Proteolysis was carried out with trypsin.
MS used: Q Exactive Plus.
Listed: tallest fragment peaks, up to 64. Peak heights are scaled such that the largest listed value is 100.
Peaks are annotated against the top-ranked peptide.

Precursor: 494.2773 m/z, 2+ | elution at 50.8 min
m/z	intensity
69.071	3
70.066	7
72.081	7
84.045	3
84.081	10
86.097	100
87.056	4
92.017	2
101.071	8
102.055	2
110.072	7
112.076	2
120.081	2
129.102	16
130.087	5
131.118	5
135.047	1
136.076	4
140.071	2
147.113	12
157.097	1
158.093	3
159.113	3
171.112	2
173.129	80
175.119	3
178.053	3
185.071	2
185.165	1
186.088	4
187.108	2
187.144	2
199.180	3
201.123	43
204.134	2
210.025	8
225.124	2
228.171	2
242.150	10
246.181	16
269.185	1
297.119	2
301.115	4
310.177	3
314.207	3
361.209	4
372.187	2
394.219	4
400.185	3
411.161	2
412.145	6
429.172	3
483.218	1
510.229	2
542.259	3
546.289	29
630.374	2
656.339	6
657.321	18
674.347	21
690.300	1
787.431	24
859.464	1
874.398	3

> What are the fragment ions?
147.11  y1+ +K
246.18  y2+ +V
361.21  y3+ +D
546.29  y5+ +GQ
674.35  y6+ +Q
787.43  y7+ +I
394.22  y7++
201.12  b2+ +SL
314.21  b3+ +I
129.10  y1-H2O+
130.09  y1-NH3+
228.17  y2-H2O+
656.34  y6-H2O+
657.32  y6-NH3+
173.13  a2+
158.09  int QG-CO
186.09  int QG
242.15  int IQ
301.12  int GQD
400.19  int GQDV
429.17  int QGQD
72.08  immonium V
84.05  immonium Q-NH3
84.08  immonium K-NH3
86.10  immonium L/I
101.07  immonium Q

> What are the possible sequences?
SLIQGQDVK [secure, 99%]

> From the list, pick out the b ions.
b2 and b3.

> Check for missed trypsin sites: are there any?
None.

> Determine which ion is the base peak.
The ion immonium L/I accounts for m/z 86.097: the immonium ion of leucine or isoleucine.